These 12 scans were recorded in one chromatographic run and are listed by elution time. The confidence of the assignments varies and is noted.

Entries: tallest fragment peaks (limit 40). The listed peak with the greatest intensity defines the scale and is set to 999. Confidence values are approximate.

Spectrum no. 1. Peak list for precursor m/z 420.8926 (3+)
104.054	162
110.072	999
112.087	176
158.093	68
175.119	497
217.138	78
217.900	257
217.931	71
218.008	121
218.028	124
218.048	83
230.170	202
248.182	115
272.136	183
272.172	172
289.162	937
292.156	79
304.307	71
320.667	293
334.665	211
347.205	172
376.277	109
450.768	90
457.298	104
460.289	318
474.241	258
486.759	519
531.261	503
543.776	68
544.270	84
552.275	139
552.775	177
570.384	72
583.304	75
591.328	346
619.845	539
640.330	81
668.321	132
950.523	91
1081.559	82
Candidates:
1. (+229.16)-EDGHMITAR via the M+2 peak - probable, 90%
Modified residues: a TMT 6/10/11-plex tag on the N-terminus
Interpreted peaks: y1 at 175.119; y3 at 347.205; y4 at 460.289; y5 at 591.328; b2 at 474.241; b3 at 531.261; b4 at 668.321; b4^2+ at 334.665; y1-17 at 158.093; a4 at 640.330; Imm-M at 104.054; Imm-H at 110.072; Imm-R-17 at 112.087; tag ion at 230.170

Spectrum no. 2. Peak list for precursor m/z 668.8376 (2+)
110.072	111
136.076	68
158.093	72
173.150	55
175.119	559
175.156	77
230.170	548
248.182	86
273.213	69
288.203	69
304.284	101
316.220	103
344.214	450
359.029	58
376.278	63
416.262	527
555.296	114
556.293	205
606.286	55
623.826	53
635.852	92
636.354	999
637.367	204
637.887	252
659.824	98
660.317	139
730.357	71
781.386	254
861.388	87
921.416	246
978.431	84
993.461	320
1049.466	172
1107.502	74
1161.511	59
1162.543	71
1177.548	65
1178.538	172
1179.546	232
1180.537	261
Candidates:
1. (+229.16)-NPDSYN(+0.98)GAIR - confident, 99%
Modified residues: a TMT 6/10/11-plex tag on the N-terminus and deamidation on N6
Interpreted peaks: y1 at 175.119; y2 at 288.203; y4 at 416.262; y7 at 781.386; y9 at 993.461; b1 at 344.214; b3 at 556.293; b6 at 921.416; b7 at 978.431; b8 at 1049.466; y1-17 at 158.093; a1 at 316.220; Imm-Y at 136.076; tag ion at 230.170

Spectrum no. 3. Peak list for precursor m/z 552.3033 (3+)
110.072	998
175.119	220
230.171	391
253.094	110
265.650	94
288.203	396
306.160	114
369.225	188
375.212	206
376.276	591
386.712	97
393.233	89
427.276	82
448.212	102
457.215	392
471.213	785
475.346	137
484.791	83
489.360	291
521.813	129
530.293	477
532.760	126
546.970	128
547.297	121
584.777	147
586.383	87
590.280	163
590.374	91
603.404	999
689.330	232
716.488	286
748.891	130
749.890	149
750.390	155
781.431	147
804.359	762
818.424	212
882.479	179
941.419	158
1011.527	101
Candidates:
1. (+229.16)-YHIETGGGQLPPR via the M+1 peak - confident, 99%
Modified residues: a TMT 6/10/11-plex tag on the N-terminus
Interpreted peaks: y1 at 175.119; y3 at 369.225; y8 at 781.431; y9 at 882.479; y10 at 1011.527; b1 at 393.233; b2 at 530.293; b2^2+ at 265.650; b4^2+ at 386.712; Imm-H at 110.072; tag ion at 230.171

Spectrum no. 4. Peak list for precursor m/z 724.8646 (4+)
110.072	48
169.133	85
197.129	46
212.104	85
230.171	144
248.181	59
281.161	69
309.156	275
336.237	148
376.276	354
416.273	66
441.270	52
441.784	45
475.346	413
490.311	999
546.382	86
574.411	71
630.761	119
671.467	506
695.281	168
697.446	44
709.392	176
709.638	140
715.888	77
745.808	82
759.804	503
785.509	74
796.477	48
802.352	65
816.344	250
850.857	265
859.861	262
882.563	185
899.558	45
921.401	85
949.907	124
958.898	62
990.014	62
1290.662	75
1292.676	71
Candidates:
1. (+229.16)-SNSQC(+57.02)DSHDEEISPTPPNPVVK(+229.16) via the M+1 peak - confident, 99%
Modified residues: a TMT 6/10/11-plex tag on the N-terminus, carbamidomethylation on C5 and a TMT 6/10/11-plex tag on K22
Interpreted peaks: y1 at 376.276; y2 at 475.346; y3 at 574.411; y4 at 671.467; y4^2+ at 336.237; y5 at 785.509; y6 at 882.563; y6^2+ at 441.784; y7^2+ at 490.311; b6 at 921.401; b9^2+ at 630.761; b10^2+ at 695.281; b11^2+ at 759.804; b12^2+ at 816.344; b13^2+ at 859.861; b13-18^2+ at 850.857; b15-18^2+ at 949.907; internal PV-28 at 169.133; internal PV at 197.129; internal PN at 212.104; internal PPN at 309.156; Imm-H at 110.072; tag ion at 230.171

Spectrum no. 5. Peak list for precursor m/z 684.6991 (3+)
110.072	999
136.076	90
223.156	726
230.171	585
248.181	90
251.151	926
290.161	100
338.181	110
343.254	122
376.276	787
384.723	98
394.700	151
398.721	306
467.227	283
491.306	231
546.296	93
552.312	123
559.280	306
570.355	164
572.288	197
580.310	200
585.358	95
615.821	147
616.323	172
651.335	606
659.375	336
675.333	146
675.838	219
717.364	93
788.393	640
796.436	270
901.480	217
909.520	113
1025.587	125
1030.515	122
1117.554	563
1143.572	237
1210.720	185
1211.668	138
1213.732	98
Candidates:
1. (+229.16)-GQMLHIPTMEN(+0.98)GHK(+229.16) - likely, 65%
Interpreted peaks: y1 at 376.276; y3 at 570.355; y8 at 1143.572; y8^2+ at 572.288; b3 at 546.296; b4 at 659.375; b5 at 796.436; b5^2+ at 398.721; b6 at 909.520; b10-17^2+ at 675.838; Imm-H at 110.072; tag ion at 230.171

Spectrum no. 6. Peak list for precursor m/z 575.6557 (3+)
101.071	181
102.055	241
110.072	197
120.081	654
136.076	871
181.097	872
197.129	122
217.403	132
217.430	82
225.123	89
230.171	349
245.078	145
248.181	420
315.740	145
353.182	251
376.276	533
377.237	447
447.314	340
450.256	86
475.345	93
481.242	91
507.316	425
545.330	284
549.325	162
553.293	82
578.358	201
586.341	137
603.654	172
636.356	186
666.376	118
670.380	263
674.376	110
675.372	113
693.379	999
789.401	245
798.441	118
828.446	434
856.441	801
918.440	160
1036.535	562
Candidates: not identified

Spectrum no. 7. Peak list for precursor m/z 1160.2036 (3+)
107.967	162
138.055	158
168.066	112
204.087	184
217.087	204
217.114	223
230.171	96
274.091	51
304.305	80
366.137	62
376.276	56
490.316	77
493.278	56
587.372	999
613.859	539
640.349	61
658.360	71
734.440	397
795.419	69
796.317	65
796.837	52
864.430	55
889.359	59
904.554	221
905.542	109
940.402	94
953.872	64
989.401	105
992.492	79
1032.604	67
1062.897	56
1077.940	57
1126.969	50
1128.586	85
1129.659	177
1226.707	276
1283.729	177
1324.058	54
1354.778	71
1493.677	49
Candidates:
1. (+229.16)-GELEHS(+79.97)QQEEDGEEAM(+15.99)AGPPQGLFPGGK(+229.16) - probable, 95%
Modified residues: a TMT 6/10/11-plex tag on the N-terminus, phosphorylation on S6, oxidation on M16 and a TMT 6/10/11-plex tag on K28
Interpreted peaks: y1 at 376.276; y3 at 490.316; y4 at 587.372; y5 at 734.440; y7 at 904.554; y8 at 1032.604; y9 at 1129.659; y10 at 1226.707; y10^2+ at 613.859; y11 at 1283.729; y12 at 1354.778; b4 at 658.360; b5 at 795.419; b13^2+ at 889.359; b14^2+ at 953.872; b15^2+ at 989.401; b4-18 at 640.349; b7-98 at 992.492; b11-98 at 1493.677; b15-98^2+ at 940.402; internal PPQGL at 493.278; tag ion at 230.171

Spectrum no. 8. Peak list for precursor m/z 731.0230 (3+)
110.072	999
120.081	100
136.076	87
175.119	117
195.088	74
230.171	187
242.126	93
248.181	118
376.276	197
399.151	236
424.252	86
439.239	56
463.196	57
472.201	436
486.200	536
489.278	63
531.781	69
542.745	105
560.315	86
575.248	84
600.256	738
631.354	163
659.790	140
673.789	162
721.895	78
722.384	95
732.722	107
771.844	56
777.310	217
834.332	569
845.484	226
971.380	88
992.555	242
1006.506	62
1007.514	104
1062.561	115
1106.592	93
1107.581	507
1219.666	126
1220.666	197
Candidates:
1. (+229.16)-DDDSN(+0.98)GHIDFITAASNLR - confident, 98%
Modified residues: a TMT 6/10/11-plex tag on the N-terminus and deamidation on N5
Interpreted peaks: y1 at 175.119; y4 at 489.278; y5 at 560.315; y6 at 631.354; y8 at 845.484; y9 at 992.555; y10 at 1107.581; y11 at 1220.666; b3 at 575.248; b5 at 777.310; b6 at 834.332; b7^2+ at 486.200; b8^2+ at 542.745; b9^2+ at 600.256; b10^2+ at 673.789; b12-18^2+ at 771.844; internal GH at 195.088; Imm-H at 110.072; Imm-F at 120.081; tag ion at 230.171

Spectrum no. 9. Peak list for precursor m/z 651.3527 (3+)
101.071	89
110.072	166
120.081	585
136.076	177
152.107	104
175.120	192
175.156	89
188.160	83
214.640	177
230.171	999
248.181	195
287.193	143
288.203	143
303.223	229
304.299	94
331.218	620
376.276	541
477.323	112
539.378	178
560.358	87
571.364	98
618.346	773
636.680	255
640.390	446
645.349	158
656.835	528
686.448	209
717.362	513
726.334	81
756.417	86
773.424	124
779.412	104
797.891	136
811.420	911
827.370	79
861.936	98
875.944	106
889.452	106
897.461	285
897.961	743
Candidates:
1. (+229.16)-TPSSDVLVFDYTK(+229.16) with a sodium ion in place of a proton (+21.982 Da); the site is not settled - possible, 40%
Interpreted peaks: y1 at 376.276; y2 at 477.323; y3 at 640.390; y8^2+ at 618.346; y12^2+ at 811.420; b1 at 331.218; b5 at 717.362; a1 at 303.223; precursor-18^3+ at 645.349; Imm-F at 120.081; Imm-Y at 136.076; tag ion at 230.171

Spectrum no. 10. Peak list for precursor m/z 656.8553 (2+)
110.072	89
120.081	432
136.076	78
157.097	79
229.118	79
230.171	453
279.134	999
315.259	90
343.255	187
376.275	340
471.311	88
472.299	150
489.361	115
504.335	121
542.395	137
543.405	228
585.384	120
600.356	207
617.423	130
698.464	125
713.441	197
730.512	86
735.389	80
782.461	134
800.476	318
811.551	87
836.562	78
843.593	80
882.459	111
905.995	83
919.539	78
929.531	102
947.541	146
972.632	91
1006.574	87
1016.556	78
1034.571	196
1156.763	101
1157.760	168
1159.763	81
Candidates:
1. (+229.16)-IQELSFSPY - confident, 99%
Modified residues: a TMT 6/10/11-plex tag on the N-terminus | Cleavage: one end was not made by the enzyme
Interpreted peaks: y2 at 279.134; b1 at 343.255; b2 at 471.311; b3 at 600.356; b4 at 713.441; b5 at 800.476; b6 at 947.541; b7 at 1034.571; b5-18 at 782.461; b6-18 at 929.531; b7-18 at 1016.556; a1 at 315.259; a7 at 1006.574; Imm-F at 120.081; Imm-Y at 136.076; tag ion at 230.171

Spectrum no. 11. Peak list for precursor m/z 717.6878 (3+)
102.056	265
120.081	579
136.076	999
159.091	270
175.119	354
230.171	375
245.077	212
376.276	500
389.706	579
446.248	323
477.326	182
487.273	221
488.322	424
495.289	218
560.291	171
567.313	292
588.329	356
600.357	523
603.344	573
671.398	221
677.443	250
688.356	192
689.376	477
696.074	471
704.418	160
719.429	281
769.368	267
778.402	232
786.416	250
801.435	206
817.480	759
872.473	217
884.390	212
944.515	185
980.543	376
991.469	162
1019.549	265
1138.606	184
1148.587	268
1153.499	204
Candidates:
1. (+229.16)-TSS(+79.97)IADEGTYTLDSILR - possible, 55%
2. (+229.16)-TS(+79.97)SIADEGTYTLDSILR - possible, 40%
Interpreted peaks, assuming the first: y1 at 175.119; y4 at 488.322; y5 at 603.344; y7 at 817.480; y8 at 980.543; y10 at 1138.606; b5 at 769.368; b6 at 884.390; b3-98 at 487.273; b4-98 at 600.357; b5-98 at 671.398; b6-98 at 786.416; b9-18 at 1153.499; internal DE at 245.077; Imm-E at 102.056; Imm-Y at 136.076; tag ion at 230.171

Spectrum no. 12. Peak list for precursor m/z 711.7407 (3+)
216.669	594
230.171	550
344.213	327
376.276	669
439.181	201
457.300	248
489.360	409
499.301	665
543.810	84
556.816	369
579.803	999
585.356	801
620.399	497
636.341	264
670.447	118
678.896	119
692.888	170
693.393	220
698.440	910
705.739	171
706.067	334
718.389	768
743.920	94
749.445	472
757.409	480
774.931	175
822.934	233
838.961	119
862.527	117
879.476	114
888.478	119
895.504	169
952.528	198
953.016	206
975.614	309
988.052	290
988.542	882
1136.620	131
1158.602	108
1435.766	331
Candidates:
1. (+229.16)-NLQIPPEDLIEMLK(+229.16) with a sodium ion in place of a proton (+21.982 Da) (unlocalised) - probable, 90%
Interpreted peaks: y1 at 376.276; y2 at 489.360; y3 at 620.399; y4 at 749.445; y5 at 862.527; y6 at 975.614; y7^2+ at 556.816; y10 at 1435.766; y10^2+ at 718.389; y11^2+ at 774.931; y12^2+ at 838.961; y13^2+ at 895.504; b1 at 344.213; b2 at 457.300; b3 at 585.356; b4 at 698.440; b8 at 1158.602; a4 at 670.447; precursor-18^3+ at 705.739; precursor-17^3+ at 706.067; tag ion at 230.171

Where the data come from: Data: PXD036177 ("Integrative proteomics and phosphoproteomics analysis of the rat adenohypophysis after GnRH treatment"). Taxonomy: Rattus norvegicus. Sample details: material: adenohypophysis; multiplexed conditions: negative control and GnRH (gonadorelin) treated. Peptides were generated by digestion with trypsin. Fragmentation: HCD; instrument: Q Exactive HF.